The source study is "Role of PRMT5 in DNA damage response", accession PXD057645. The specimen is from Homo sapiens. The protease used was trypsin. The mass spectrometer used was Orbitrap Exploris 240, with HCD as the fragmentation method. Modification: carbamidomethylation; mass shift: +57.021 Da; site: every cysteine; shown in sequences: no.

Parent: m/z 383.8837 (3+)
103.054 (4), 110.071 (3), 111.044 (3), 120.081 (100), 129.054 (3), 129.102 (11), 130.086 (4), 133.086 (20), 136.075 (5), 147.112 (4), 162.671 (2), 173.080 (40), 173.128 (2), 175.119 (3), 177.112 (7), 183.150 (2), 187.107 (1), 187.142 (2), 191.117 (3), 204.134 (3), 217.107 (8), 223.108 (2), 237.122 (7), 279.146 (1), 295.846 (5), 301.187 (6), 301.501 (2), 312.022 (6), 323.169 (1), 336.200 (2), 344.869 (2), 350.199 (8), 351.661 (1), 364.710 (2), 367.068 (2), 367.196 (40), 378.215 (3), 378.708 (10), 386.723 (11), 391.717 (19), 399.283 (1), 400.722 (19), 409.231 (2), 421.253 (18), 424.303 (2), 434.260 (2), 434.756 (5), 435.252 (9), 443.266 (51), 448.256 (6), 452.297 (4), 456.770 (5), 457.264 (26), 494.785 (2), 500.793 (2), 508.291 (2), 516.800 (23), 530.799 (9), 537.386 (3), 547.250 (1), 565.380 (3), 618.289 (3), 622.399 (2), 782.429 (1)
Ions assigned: 237.122 -> y2+ +FA, 350.199 -> b5++, 400.722 -> b6++ +T, 457.264 -> b7++ +I, 530.799 -> b8++ +F, 782.429 -> b6-H2O+, 391.717 -> b6-H2O++, 448.256 -> b7-H2O++, 120.081 -> imm. F
ID: KRREETIFA, 95%
Formula: C50H84N16O15; Calculated monoisotopic mass: 1148.6302 Da; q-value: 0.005; Protein: Probable ATP-dependent RNA helicase DDX23 (DDX23, Q9BUQ8); Organism: Homo sapiens; Precursor neutral mass: 1148.629 Da; Order not fixed by the main ion series: K1-E5